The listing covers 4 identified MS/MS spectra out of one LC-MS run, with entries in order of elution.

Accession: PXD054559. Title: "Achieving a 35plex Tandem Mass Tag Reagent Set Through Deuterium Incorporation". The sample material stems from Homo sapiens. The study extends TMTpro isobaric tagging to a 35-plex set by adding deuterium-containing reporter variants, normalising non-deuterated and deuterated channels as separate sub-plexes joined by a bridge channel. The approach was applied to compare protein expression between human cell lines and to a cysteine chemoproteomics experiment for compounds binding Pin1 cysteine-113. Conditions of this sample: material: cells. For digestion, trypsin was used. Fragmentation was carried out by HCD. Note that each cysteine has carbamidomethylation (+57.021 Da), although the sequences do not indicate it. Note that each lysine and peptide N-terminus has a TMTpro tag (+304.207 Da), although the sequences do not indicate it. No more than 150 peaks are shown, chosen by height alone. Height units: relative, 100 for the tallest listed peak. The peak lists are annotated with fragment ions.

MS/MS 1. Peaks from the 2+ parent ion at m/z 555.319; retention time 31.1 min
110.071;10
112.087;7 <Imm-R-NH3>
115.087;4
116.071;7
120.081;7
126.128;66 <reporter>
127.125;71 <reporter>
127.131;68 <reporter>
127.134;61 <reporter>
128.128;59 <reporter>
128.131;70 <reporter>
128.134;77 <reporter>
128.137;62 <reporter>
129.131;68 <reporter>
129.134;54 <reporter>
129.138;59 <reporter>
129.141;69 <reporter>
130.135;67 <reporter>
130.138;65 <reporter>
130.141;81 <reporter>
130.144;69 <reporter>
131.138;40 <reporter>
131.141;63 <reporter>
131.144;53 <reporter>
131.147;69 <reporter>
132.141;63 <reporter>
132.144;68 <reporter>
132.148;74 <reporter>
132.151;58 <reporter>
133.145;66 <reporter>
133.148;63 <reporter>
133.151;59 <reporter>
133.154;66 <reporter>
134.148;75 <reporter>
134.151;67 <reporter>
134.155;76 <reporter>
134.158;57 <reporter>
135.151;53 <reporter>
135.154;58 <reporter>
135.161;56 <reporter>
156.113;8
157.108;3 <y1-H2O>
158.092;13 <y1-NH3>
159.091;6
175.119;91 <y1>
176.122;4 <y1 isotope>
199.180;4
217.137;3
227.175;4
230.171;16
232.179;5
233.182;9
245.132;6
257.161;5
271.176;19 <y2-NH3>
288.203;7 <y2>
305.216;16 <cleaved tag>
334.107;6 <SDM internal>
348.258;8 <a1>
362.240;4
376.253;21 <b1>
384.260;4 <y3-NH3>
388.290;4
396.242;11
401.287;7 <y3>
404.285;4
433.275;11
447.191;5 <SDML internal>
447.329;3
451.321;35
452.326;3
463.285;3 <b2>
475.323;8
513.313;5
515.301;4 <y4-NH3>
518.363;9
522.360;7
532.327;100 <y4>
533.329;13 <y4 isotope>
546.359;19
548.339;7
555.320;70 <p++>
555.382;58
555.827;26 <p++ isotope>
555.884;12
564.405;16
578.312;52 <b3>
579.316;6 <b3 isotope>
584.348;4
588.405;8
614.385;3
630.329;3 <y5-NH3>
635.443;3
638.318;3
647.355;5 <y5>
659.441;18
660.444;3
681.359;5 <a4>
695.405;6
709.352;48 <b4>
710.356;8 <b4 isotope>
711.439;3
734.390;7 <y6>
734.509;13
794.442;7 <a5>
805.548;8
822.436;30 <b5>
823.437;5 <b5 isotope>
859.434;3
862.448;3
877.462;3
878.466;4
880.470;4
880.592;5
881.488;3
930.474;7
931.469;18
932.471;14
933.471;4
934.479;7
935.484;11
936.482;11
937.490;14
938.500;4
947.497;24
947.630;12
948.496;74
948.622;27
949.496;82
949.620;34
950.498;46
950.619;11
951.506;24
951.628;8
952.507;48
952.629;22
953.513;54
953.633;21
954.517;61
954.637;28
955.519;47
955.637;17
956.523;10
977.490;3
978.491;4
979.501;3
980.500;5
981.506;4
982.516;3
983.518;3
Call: ASDMLIR
Certainty: secure
Lower-ranked matches: none

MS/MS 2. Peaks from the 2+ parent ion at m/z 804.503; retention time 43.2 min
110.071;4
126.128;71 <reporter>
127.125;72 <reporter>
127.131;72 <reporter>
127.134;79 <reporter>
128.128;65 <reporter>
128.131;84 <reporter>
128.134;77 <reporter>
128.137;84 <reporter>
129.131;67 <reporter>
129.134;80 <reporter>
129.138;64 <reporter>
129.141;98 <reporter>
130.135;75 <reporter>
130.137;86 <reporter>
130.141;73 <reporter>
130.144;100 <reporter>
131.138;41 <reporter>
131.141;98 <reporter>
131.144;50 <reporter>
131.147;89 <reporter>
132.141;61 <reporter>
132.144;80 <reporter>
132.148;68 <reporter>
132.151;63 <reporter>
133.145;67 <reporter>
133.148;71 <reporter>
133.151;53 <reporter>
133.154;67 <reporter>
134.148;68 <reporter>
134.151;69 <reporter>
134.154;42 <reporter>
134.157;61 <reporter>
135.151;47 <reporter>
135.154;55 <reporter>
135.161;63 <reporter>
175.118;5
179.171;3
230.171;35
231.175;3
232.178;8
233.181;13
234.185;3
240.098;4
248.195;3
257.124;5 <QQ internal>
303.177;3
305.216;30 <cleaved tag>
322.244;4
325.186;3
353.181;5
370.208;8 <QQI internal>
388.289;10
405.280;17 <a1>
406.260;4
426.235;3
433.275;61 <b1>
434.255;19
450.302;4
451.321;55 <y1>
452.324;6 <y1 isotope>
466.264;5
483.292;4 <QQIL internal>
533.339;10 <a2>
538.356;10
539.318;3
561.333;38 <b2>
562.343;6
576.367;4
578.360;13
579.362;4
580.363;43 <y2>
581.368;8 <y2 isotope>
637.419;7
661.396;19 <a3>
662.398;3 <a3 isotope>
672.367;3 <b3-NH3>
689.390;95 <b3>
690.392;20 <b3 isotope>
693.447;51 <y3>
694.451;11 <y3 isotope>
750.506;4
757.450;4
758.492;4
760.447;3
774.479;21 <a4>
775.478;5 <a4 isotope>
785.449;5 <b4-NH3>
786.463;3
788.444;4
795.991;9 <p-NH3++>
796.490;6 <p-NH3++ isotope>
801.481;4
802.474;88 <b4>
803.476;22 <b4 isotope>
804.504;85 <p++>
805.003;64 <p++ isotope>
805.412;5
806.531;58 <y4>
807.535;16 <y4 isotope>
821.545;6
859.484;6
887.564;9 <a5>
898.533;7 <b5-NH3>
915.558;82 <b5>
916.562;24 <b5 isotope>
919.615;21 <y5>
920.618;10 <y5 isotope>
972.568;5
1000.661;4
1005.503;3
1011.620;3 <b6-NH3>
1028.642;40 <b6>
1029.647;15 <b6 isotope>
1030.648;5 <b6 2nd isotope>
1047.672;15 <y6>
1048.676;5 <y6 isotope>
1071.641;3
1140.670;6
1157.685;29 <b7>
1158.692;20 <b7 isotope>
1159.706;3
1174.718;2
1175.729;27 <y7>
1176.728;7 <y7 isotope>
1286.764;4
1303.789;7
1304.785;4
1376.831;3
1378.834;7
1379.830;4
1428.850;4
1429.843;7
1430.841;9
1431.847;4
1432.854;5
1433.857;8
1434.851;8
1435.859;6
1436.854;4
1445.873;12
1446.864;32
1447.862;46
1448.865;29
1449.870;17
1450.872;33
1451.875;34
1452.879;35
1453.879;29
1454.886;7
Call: QQQILLEK
Certainty: secure
Lower-ranked matches: none
Another precursor seems to contribute: EPGTVALVSK, charge 2, m/z 804.99; its peaks: y2 538.356, y3 637.419, y4 750.506, b5 788.444, y5 821.545, b6 859.484, b7 972.568, b8 1071.641

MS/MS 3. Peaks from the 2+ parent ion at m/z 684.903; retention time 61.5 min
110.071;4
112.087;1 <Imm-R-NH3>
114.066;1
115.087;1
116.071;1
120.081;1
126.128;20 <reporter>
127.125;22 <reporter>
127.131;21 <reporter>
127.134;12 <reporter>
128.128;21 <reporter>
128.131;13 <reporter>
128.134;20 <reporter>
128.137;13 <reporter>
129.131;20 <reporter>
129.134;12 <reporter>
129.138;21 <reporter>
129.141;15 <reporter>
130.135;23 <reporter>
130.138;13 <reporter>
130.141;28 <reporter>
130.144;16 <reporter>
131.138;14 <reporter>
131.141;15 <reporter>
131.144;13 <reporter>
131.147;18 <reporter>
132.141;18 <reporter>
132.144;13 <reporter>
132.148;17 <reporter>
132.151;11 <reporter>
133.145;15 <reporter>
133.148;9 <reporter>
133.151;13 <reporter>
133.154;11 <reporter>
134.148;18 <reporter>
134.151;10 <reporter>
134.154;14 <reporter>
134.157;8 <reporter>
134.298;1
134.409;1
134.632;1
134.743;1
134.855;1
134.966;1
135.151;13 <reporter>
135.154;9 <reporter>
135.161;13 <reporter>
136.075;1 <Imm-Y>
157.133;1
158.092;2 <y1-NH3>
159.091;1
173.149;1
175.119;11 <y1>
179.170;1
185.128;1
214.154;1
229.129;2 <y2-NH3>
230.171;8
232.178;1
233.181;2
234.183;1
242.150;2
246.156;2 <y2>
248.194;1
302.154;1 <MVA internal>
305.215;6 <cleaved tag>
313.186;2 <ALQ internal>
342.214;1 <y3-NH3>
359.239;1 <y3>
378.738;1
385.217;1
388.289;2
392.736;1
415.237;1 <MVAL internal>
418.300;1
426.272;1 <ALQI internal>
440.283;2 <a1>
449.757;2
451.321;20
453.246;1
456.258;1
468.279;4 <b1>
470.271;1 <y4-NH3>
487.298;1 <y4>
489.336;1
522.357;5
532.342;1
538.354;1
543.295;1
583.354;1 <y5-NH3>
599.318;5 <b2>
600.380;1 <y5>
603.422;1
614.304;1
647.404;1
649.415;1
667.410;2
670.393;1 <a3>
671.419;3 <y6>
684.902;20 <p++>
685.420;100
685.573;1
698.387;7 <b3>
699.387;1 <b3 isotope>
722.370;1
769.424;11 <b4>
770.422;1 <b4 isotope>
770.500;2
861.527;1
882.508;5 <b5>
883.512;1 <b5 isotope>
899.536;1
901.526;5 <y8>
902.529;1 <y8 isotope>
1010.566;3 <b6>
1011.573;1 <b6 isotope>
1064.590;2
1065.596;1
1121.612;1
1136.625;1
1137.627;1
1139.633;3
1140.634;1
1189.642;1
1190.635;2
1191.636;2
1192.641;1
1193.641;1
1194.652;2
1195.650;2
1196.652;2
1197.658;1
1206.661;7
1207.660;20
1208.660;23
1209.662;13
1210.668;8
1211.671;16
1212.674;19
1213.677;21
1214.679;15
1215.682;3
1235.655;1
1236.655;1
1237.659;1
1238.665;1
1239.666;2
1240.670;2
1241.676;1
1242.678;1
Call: YMVALQIAR
Certainty: secure
Lower-ranked matches: none

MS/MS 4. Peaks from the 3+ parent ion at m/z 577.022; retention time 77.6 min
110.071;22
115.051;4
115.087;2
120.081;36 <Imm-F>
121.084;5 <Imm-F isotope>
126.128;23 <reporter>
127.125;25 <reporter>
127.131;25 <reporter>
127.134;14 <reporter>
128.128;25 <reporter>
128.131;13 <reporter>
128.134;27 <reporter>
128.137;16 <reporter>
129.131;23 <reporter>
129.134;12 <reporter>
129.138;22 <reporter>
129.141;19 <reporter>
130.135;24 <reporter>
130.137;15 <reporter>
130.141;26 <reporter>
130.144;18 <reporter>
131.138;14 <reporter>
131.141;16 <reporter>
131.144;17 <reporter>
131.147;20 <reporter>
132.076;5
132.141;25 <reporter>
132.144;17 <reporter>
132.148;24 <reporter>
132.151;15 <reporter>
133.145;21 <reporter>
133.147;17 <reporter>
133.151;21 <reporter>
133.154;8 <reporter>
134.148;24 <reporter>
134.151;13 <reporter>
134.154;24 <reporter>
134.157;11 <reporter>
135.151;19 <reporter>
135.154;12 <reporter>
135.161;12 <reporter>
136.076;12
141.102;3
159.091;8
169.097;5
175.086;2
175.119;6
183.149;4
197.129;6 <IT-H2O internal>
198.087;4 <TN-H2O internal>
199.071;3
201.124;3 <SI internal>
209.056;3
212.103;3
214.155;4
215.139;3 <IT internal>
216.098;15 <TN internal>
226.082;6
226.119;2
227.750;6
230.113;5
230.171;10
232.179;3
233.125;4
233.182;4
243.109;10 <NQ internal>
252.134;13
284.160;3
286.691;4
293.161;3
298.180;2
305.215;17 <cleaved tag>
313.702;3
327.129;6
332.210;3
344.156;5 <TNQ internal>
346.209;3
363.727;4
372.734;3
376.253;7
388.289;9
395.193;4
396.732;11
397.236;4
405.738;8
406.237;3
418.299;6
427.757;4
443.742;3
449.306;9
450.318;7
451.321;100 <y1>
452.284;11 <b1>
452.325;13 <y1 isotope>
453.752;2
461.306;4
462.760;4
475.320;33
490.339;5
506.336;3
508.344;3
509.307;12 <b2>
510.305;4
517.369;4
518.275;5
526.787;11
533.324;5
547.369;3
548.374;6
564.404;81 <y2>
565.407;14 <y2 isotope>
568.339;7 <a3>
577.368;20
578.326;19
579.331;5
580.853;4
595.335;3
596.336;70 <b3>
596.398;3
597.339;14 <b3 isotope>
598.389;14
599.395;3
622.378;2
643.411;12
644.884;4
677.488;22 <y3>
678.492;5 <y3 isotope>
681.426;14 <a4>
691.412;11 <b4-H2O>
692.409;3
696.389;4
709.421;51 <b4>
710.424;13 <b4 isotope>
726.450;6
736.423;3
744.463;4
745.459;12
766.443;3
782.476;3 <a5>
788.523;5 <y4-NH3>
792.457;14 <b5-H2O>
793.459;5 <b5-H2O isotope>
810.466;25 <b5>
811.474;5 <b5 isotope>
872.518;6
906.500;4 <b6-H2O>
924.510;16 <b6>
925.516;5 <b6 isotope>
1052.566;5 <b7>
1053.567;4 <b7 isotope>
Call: FGSITNQLLK
Certainty: secure
Lower-ranked matches: none